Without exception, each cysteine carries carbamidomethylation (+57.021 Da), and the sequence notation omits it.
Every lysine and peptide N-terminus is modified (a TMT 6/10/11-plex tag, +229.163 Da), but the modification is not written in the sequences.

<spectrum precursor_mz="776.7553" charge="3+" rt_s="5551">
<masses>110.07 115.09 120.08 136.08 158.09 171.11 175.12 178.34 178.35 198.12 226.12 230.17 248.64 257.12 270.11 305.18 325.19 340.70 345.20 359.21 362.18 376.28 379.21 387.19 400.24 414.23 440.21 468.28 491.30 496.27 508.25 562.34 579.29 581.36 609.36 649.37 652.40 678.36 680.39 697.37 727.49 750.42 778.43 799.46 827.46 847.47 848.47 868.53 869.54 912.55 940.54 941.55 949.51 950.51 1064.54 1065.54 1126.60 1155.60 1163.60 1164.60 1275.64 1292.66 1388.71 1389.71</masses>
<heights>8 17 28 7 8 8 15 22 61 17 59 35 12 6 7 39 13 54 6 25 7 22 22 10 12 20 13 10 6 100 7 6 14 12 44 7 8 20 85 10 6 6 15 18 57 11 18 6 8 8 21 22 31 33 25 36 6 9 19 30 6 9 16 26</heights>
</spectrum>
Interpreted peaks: 175.12 -> y1, 379.21 -> y3, 508.25 -> y4, 579.29 -> y5, 678.36 -> y6, 848.47 -> y8, 949.51 -> y9, 1064.54 -> y10, 1163.60 -> y11, 1388.71 -> y13, 359.21 -> b1, 496.27 -> b2, 248.64 -> b2^2+, 609.36 -> b3, 305.18 -> b3^2+, 680.39 -> b4, 340.70 -> b4^2+, 827.46 -> b5, 414.23 -> b5^2+, 940.54 -> b6, 158.09 -> y1-NH3, 362.18 -> y3-NH3, 468.28 -> a2, 581.36 -> a3, 652.40 -> a4, 799.46 -> a5, 912.55 -> a6, 171.11 -> AV internal, 198.12 -> PQ-CO internal, 226.12 -> PQ internal, 325.19 -> PQV internal, 387.19 -> VDTA internal, 440.21 -> PQVD internal, 110.07 -> imm(H), 120.08 -> imm(F), 230.17 -> cleaved tag, 941.55 -> b6 13C, 950.51 -> y9 13C, 1389.71 -> y13 13C
Match: EHLAFLPQVDTAVVAEFGR - 99%
Molecular formula: C104[13C]4H167N26[15N]O30
Intensity explained: 75%
Order not fixed by the main ion series: P7-Q8, A12-V13, F17-G18

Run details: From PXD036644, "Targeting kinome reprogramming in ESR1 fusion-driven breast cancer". Species listed for the study: Homo sapiens and Mus musculus. The sample: material: patient-derived xenograft tumor; clinical group: ER-positive breast cancer; fraction: 05. Proteins were cut into peptides with trypsin. Instrument: LTQ Orbitrap; fragmentation: HCD.